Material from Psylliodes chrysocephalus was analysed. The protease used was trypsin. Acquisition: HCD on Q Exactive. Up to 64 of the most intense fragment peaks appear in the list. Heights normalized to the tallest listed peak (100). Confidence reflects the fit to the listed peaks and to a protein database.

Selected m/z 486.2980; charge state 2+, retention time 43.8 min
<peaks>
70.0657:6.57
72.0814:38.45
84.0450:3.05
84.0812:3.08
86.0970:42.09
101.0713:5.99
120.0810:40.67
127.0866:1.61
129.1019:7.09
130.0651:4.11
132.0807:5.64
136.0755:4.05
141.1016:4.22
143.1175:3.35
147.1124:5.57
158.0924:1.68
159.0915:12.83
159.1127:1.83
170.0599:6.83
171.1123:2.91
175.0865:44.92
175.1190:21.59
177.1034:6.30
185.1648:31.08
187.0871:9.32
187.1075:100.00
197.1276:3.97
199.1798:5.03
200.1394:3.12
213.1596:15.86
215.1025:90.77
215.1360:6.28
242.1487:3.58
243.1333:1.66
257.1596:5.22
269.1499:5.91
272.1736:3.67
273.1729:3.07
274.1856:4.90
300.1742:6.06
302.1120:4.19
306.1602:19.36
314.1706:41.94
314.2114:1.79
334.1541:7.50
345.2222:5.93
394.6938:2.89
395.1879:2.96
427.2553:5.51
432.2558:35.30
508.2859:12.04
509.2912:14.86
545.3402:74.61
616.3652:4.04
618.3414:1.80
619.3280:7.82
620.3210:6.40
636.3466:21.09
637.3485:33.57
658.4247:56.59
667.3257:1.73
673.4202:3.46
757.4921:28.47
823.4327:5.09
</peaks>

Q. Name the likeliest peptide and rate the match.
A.
1. DVVIISAVR (confidence 99%)

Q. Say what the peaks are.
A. 72.0814: imm V | 86.0970: imm L/I | 143.1175: internal AV-CO | 158.0924: y1-NH3 | 171.1123: internal AV | 175.1190: y1 | 185.1648: internal VI-CO | 187.1075: a2 | 213.1596: internal VI | 215.1025: b2 | 257.1596: y2-NH3 | 273.1729: y5^2+ | 274.1856: y2 | 314.1706: b3 | 345.2222: y3 | 427.2553: b4 | 432.2558: y4 | 545.3402: y5 | 658.4247: y6 | 757.4921: y7